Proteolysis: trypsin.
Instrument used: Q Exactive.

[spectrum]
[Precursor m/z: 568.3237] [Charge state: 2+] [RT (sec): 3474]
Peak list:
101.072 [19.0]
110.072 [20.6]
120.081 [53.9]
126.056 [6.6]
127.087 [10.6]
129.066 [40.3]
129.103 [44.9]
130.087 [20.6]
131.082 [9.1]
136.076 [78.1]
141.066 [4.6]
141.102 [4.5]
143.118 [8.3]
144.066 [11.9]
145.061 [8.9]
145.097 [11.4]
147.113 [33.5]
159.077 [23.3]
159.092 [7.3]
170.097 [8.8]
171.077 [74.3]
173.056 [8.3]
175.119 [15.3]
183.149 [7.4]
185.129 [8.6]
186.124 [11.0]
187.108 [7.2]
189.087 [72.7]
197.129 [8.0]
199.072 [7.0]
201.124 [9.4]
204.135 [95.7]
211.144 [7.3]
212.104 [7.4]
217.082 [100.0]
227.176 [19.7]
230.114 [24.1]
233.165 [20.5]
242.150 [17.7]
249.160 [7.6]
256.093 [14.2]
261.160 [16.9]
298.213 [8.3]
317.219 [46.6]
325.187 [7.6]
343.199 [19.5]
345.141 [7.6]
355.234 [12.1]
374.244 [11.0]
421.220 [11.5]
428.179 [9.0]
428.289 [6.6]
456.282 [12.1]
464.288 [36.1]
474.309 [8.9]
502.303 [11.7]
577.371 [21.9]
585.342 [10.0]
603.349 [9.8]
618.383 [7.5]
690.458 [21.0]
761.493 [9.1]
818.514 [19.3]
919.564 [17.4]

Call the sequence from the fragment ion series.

Precursor (2+) at m/z 568.3237: neutral mass 1134.633 Da.

y ions: C-terminus first, starting mass water plus a proton (19.018):
y1 147.113: +128.095 = K
y2 204.135: +57.022 = G
y3 317.219: +113.084 = L/I
y4 464.288: +147.069 = F
y5 577.371: +113.083 = L/I
y6 690.458: +113.087 = L/I
y7 761.493: +71.035 = A
y8 818.514: +57.021 = G
y9 919.564: +101.050 = T
The whole peptide (MH+) lies 216.08 above the last y ion, matching possibly D + T, or E + S

Result: {216.08}TGALLFLGK, incomplete where a mass is shown. I and L are not distinguished.

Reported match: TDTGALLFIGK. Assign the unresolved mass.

216.08: TD, 216.075 by calculation
The whole peptide comes to 1134.628 Da, against 1134.633 measured.

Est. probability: 99%
Peak assignments:
101.07 → GA-CO internal
120.08 → F immonium
129.07 → GA internal
129.10 → y1-H2O
130.09 → y1-NH3
131.08 → TG-CO internal
141.07 → TG-H2O internal
147.11 → y1
159.08 → TG internal
185.13 → AL internal
186.12 → y2-H2O
187.11 → y2-NH3
189.09 → a2
199.07 → b2-H2O
204.14 → y2
212.10 → TGA-H2O internal
217.08 → b2
227.18 → LL internal
230.11 → TGA internal
233.17 → LF-CO internal
242.15 → GAL internal
261.16 → LF internal
298.21 → ALL internal
317.22 → y3
343.20 → TGAL internal
345.14 → DTGA internal
355.23 → GALL internal
374.24 → LLF internal
428.18 → b5-H2O
464.29 → y4
577.37 → y5
690.46 → y6
761.49 → y7
818.51 → y8
919.56 → y9